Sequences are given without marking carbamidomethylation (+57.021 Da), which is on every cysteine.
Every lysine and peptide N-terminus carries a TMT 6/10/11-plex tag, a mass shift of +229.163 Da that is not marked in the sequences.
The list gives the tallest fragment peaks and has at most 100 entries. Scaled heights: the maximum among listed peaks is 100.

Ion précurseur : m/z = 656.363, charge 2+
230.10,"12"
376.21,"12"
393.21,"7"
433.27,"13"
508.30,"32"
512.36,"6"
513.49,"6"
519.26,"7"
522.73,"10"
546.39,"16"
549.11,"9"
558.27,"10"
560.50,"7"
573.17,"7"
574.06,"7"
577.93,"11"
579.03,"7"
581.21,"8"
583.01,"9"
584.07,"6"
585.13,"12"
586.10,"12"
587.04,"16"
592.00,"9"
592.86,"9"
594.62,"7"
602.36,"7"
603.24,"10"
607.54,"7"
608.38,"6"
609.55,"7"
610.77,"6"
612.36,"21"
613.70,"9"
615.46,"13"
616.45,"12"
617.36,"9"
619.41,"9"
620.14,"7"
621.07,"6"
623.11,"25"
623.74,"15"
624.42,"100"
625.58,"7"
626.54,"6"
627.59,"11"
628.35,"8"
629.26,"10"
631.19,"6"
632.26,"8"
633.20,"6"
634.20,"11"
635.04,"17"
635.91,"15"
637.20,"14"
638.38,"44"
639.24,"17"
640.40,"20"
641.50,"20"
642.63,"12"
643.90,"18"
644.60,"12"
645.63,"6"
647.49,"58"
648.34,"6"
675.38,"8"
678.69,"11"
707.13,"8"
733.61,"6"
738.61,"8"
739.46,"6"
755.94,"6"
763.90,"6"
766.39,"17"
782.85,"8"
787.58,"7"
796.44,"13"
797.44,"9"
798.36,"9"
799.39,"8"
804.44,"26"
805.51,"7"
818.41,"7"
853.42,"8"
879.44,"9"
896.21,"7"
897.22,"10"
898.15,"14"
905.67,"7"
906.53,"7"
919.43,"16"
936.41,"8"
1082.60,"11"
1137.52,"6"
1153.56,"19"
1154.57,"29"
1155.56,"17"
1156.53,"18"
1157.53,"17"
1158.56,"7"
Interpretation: YDEELGK - 0.98
PTMs: only the fixed ones
Formula: C53[13C]8H96N10[15N]2O19
Bonds covered: 6 of 6
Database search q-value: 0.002
Protein: SPATS2-like protein (Spats2l, Q91WJ7)
Taxon: Mus musculus
Stretches of unproven order: none
Peak assignments: y1 at 376.21 | y2 at 433.27 | y3 at 546.39 | y4 at 675.38 | y5 at 804.44 | y6 at 919.43 | b1 at 393.21 | b2 at 508.30 | b3 at 637.20 | b4 at 766.39 | b5 at 879.44 | b6 at 936.41 | parent-H2O 2+ at 647.49 | y5 13C at 805.51

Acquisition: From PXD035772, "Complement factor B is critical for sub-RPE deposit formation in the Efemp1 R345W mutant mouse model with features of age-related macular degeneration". The sample under study is from Mus musculus. The study tests whether alternative complement pathway factor B (Cfb) is needed for sub-RPE deposit formation in Efemp1 R345W knock-in mice, a model with features of age-related macular degeneration. Eye proteomes from aged mice of different genotypes were compared by TMT11 multiplexed quantitative proteomics. All runs are fractions of one pooled labelled sample. Whole eyes minus lens; reduction, alkylation, ethanol-chloroform precipitation, trypsin digestion, TMT11 labelling, pooled, high-pH reversed-phase fractionation into 12 fractions, SPS-MS3 on Orbitrap Fusion Lumos. Cleavage enzyme: trypsin. Acquired on Orbitrap Fusion Lumos with CID. Fragment tolerance: 0.5 m/z.